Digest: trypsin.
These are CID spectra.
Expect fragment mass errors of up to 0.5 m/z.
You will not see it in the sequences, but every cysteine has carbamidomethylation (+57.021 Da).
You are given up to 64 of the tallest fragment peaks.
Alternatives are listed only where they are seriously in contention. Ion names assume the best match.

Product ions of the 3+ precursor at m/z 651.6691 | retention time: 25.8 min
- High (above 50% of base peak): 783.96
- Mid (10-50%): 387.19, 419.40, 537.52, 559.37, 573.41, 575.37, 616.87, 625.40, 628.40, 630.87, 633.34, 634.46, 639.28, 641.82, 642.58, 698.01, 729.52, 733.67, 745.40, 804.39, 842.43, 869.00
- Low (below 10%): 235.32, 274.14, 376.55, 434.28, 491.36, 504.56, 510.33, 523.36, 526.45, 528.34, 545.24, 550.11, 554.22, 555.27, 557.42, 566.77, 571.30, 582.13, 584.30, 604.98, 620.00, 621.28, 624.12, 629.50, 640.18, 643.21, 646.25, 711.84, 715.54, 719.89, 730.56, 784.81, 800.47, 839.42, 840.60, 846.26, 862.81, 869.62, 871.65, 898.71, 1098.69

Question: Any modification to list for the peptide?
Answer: Nope.

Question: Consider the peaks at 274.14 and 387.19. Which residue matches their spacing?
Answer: Observed difference: 113.05. Matching residue: leucine or isoleucine (L/I). Residue mass: 113.08.

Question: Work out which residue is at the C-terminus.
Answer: Lysine (K)

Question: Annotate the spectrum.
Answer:
- y8, 804.39
- y10^2, 554.22
- y11^2, 604.98
- y13^2, 698.01
- y14^2, 733.67
- y15^2, 783.96
- y16^2, 840.60
- y17^2, 869.00
- b3, 274.14
- b4, 387.19
- b6, 559.37
- b7, 646.25
- b8, 745.40
- b9, 846.26
- b11^2, 575.37
- b12^2, 624.12
- b7-H2O, 628.40

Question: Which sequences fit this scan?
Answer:
* DTGITASVTFRPTSTSPSK, high, 99%